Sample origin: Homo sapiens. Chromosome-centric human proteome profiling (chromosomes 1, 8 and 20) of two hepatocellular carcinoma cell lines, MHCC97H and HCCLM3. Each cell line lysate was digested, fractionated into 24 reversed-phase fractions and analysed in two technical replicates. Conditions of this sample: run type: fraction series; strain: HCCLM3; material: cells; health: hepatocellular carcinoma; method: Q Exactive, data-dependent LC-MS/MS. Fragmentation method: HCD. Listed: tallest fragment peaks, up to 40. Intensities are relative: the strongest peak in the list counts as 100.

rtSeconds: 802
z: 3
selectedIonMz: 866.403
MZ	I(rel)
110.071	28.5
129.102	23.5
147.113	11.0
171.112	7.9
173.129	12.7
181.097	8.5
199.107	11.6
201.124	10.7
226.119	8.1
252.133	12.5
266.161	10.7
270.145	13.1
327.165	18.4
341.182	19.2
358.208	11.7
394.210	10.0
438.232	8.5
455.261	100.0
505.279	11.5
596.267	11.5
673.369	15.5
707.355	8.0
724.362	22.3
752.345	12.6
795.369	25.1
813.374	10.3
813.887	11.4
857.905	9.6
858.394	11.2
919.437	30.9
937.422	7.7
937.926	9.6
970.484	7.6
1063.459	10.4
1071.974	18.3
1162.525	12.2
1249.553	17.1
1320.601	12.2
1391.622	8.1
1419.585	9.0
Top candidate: DLTEHKPSVSNHTQDHSNDPPNK
ID confidence: good
Could also be: -
Formula: C107H165N35O41
Matched intensity: 49%
Observed mass: 2596.187 Da
Stretches of unproven order: D1-H5, P7-D19, P21-N22
Annotation: y1 = 147.113, y3 = 358.208, y4 = 455.261, y17(2+) = 937.422, b5 = 596.267, b6 = 724.362, b19(2+) = 1071.974, y1-H2O = 129.102, y3-NH3 = 341.182, y4-NH3 = 438.232, b19-NH3(2+) = 1063.459, a2 = 201.124, int(HK) = 266.161, imm(H) = 110.071, y17(2+) 13C = 937.926